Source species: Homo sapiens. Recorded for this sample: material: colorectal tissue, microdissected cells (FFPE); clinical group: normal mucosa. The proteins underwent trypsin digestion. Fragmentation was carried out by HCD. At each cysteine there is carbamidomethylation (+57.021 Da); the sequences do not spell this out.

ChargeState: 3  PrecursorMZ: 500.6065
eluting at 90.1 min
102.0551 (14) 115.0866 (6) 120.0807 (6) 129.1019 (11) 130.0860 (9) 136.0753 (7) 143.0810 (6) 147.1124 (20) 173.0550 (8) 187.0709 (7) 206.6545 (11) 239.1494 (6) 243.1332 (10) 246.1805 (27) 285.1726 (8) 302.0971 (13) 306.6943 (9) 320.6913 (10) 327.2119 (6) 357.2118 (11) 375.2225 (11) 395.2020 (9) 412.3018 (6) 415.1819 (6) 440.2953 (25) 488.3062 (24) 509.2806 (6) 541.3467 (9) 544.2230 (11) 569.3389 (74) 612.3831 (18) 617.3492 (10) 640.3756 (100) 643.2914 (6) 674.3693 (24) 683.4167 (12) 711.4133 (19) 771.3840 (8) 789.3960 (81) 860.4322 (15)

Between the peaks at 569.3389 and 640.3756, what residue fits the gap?
The gap comes to 71.0367. The residue that fits is alanine (A), residue mass 71.0371.

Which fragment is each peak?
y1 +K	147.11
y2 +V	246.18
y3 +E	375.22
y4 +L	488.31
y5 +E	617.35
y6 +G	674.37
y7 +N(deam)	789.40
y7(2+)	395.20
y8 +A	860.43
b3 +VRA	327.21
b4 +L	440.30
b5 +E	569.34
b5(2+)	285.17
b6 +A	640.38
b6(2+)	320.69
b7 +A	711.41
y1-18	129.10
y1-17	130.09
y3-18	357.21
y7-18	771.38
b2-17	239.15
b2-17(2+)	120.08
a4	412.30
a5	541.35
a6	612.38
a7	683.42
AA-28 internal	115.09
AA internal	143.08
N(deam)G internal	173.06
AN(deam) internal	187.07
LE internal	243.13
N(deam)GE internal	302.10
N(deam)GEL internal	415.18
E immonium	102.06

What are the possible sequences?
VRALEAAN(deam)GELEVK
Estimated confidence: 99%

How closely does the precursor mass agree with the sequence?
From the calculated m/z, 500.6070, an error of -1.0 ppm follows.